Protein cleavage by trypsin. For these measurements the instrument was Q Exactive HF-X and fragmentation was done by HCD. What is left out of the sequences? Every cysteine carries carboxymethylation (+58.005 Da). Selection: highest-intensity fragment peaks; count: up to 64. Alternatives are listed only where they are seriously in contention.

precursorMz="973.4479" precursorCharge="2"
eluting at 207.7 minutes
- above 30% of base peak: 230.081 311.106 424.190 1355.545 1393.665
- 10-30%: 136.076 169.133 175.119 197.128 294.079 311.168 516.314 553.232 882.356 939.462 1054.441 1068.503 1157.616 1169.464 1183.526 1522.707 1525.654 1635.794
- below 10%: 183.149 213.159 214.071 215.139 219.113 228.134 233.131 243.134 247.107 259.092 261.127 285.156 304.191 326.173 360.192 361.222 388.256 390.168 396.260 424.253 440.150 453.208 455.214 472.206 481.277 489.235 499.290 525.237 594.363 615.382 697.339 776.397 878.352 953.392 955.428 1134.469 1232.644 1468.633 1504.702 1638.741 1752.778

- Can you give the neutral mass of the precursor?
  Neutral mass = 2 × (m/z − 1.00728) = 1944.881 Da.

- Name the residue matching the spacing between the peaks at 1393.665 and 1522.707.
  Subtraction gives 129.042, which matches the residue mass of glutamate (E) (129.043).

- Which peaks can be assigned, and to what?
  y3+ +QLK = 388.256; y4+ +Q = 516.314; y5+ +V = 615.382; y6+ +C = 776.397; y7+ +Y = 939.462; y8+ +E = 1068.503; y9+ +D = 1183.526; y11+ +PI = 1393.665; y11++ = 697.339; y12+ +E = 1522.707; y13+ +I = 1635.794; b2+ +YM(+15.99) = 311.106; b3+ +I = 424.190; b4+ +E = 553.232; y4-NH3+ = 499.290; y12-H2O+ = 1504.702; b2-CH4SO+ = 247.107; b3-CH4SO+ = 360.192; b4-CH4SO+ = 489.235; a4+ = 525.237; int IE-CO = 215.139; int VQ = 228.134; int M(+15.99)I-CO = 233.131; int IE = 243.134; int M(+15.99)I = 261.127; int PID = 326.173; int M(+15.99)IE = 390.168; int EPID = 455.214; imm. Y = 136.076

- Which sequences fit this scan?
  YM(+15.99)IEPIDEYCVQQLK, 99%

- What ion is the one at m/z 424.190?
  That peak, m/z 424.190, is b3+: the first 3 residues (YMI), charge 1+.

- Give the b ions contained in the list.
  b2, b3 and b4.

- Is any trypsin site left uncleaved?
  It has none.

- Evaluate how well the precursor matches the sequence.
  The computed m/z is 973.4497; the error is therefore -1.9 ppm.